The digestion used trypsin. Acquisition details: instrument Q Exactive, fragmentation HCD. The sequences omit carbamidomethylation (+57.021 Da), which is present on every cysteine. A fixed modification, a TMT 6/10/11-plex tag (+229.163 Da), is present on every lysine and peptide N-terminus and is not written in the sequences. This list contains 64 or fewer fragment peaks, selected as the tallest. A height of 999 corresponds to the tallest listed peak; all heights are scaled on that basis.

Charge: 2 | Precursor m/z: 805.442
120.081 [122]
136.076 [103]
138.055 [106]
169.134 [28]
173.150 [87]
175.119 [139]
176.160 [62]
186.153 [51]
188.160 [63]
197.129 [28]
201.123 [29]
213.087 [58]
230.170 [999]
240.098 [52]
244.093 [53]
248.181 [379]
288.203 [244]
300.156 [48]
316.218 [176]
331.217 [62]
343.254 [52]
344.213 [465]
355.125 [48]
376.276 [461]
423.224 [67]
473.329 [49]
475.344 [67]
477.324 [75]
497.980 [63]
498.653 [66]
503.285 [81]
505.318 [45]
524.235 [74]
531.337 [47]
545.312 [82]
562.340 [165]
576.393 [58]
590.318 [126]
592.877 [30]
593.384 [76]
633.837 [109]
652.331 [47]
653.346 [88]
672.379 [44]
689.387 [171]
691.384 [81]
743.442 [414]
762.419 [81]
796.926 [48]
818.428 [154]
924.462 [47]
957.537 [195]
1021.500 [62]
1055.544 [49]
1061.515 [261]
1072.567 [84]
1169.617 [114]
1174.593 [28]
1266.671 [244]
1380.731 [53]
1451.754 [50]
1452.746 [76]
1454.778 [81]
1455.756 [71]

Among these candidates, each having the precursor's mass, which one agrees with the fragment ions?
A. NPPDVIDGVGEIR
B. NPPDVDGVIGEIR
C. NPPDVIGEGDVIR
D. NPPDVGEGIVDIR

B; NPPDVDGVIGEIR. How many b and y ions match? 9 for A, 11 for B, 9 for C and 9 for D.

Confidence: almost certain
Peak assignments: y1 at 175.119 | tag ion at 230.170 | y2 at 288.203 | internal-IGE at 300.156 | a1 at 316.218 | b1 at 344.213 | internal-PPDVD at 524.235 | y12++ at 633.837 | b4 at 653.346 | y7 at 743.442 | precursor-NH3++ at 796.926 | b7 at 924.462 | y9 at 957.537 | y10-NH3 at 1055.544 | y10 at 1072.567 | y11 at 1169.617 | y12 at 1266.671